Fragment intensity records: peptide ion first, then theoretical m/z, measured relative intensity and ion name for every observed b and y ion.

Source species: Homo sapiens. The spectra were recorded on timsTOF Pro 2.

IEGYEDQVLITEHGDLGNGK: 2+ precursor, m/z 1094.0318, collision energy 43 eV
488.283 33 y5
660.331 65 y7
707.288 87 b6
797.390 28 y8
934.415 41 b8
1027.480 76 y10
1140.564 48 y11
1160.583 39 b10
1261.631 100 b11
1527.733 48 b13

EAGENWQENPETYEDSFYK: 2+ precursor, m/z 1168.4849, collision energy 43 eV
387.151 56 b4
501.194 100 b5
544.277 81 y4
659.304 46 y5
687.273 55 b6
788.346 51 y6
815.332 53 b7
944.374 24 b8
951.409 75 y7
1052.457 54 y8
1058.417 61 b9
1181.500 22 y9
1278.552 66 y10
1385.560 44 b12
1392.595 21 y11

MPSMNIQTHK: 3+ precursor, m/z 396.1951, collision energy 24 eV
229.101 34 b2
284.172 54 y2
385.219 45 y3
436.226 39 y7²⁺
447.173 33 b4
479.742 67 y8²⁺
513.278 72 y4
528.269 80 y9²⁺
561.216 33 b5
626.362 75 y5
740.405 35 y6
871.445 100 y7
958.477 76 y8

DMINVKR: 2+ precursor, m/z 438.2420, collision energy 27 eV
247.075 9 b2
303.214 16 y2
360.159 5 b3
402.282 19 y3
474.202 10 b4
516.325 100 y4
573.270 2 b5
629.409 77 y5
760.450 6 y6

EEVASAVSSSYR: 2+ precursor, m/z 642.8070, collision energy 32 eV
259.092 19 b2
338.182 1 y2
358.161 14 b3
425.214 6 y3
429.198 10 b4
512.246 6 y4
516.230 9 b5
587.267 11 b6
599.278 65 y5
686.336 10 b7
698.347 26 y6
769.384 51 y7
773.368 4 b8
856.416 100 y8
927.453 41 y9
1026.521 15 y10
1155.564 1 y11

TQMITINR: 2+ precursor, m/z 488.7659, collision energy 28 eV
230.114 40 b2
289.162 17 y2
361.154 18 b3
402.246 13 y3
503.294 77 y4
575.286 19 b5
616.378 69 y5
747.418 100 y6
875.477 2 y7

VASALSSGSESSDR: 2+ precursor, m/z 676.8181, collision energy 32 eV
258.145 28 b3
442.266 25 b5
464.210 29 y4
529.298 51 b6
593.253 41 y5
680.285 26 y6
737.306 32 y7
760.384 41 b9
824.338 54 y8
911.370 100 y9
1024.454 39 y10
1095.491 22 y11
1182.523 49 y12
1253.560 21 y13

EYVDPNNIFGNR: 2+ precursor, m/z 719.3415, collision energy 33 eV
289.162 19 y2
293.113 25 b2
346.183 36 y3
392.182 24 b3
493.252 33 y4
507.209 39 b4
606.336 25 y5
718.304 17 b6
720.379 20 y6
832.347 3 b7
834.422 27 y7
931.474 100 y8
945.431 20 b8
1046.501 64 y9
1092.500 7 b9
1145.570 49 y10
1149.521 17 b10

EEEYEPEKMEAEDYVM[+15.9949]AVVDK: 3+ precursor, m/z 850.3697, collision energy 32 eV
259.092 19 b2
361.208 45 y3
388.135 27 b3
460.277 25 y4
470.744 41 y8²⁺
528.258 34 y9²⁺
531.314 41 y5
551.198 28 b4
583.240 34 b9²⁺
592.779 28 y10²⁺
678.349 29 y6
680.241 64 b5
683.279 28 b11²⁺
692.819 30 y12²⁺
747.801 47 b12²⁺
758.339 24 y13²⁺
777.417 100 y7
805.314 33 b13²⁺
822.386 25 y14²⁺
886.846 32 b14²⁺
935.434 66 y16²⁺
936.380 40 b15²⁺
940.481 6 y8
999.955 42 y17²⁺
1009.898 26 b16²⁺
1045.416 35 b17²⁺
1055.508 15 y9
1081.487 32 y18²⁺
1094.950 28 b18²⁺
1146.008 13 y19²⁺
1165.472 12 b9
1184.550 49 y10
1201.998 38 b20²⁺
1294.514 21 b10
1384.630 15 y12